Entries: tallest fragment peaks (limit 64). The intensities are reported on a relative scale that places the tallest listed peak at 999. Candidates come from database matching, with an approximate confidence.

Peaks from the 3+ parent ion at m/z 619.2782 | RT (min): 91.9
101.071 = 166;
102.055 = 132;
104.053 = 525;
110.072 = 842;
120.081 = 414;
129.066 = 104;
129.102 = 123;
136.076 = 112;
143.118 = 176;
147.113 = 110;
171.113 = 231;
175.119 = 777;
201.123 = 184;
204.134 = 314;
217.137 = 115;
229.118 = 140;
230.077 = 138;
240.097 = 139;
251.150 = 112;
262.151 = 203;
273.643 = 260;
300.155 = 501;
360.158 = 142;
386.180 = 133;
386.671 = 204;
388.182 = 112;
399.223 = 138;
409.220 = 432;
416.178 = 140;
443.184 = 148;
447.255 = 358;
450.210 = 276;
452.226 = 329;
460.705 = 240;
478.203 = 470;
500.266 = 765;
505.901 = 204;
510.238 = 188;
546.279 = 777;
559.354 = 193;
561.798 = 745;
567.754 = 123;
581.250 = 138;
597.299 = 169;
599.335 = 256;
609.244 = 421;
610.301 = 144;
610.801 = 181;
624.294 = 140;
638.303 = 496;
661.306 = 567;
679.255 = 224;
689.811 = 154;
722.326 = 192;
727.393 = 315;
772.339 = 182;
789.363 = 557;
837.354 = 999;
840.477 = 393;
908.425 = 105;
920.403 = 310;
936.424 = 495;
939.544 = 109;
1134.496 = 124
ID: (pyro)-QQTHMLDVMQDHFSR
Estimated confidence: almost certain, 99%
Error: -0.7 ppm; Bond coverage: 13 of 14; Source protein: Clusterin (CLU, P10909); Location: 168-182; Species: Homo sapiens; Neutral mass: 1854.813 Da; Residues the ladder does not order: Q1-Q2
Assigned peaks: 101.07 imm. Q; 104.05 imm. M; 110.07 imm. H; 120.08 imm. F; 175.12 y1; 201.12 internal-LD-CO; 229.12 internal-LD; 240.10 b2; 262.15 y2; 273.64 y4 2+; 360.16 internal-MLD; 386.18 y6-H2O 2+; 386.67 y6-NH3 2+; 409.22 y3; 450.21 a4; 460.71 y7 2+; 478.20 b4; 505.90 y12 3+; 510.24 y8 2+; 546.28 y4; 567.75 y9 2+; 581.25 a5; 609.24 b5; 624.29 y10 2+; 661.31 y5; 689.81 y11 2+; 722.33 b6; 772.34 y6-NH3; 789.36 y6; 837.35 b7; 908.43 a8; 920.40 y7; 936.42 b8; 1134.50 y9
Apparently also in the isolation window: VAEVLQVPPMR (2+), giving 171.11 b2; 300.16 b3; 399.22 b4; 500.27 y4; 599.34 y5; 727.39 y6; 840.48 y7; 939.54 y8

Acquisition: Sample species: Homo sapiens. The sample: material: tumor tissue; clinical group: adamantinomatous craniopharyngioma. Enzyme: trypsin. The measurements used Q Exactive Plus as the mass spectrometer and HCD for fragmentation.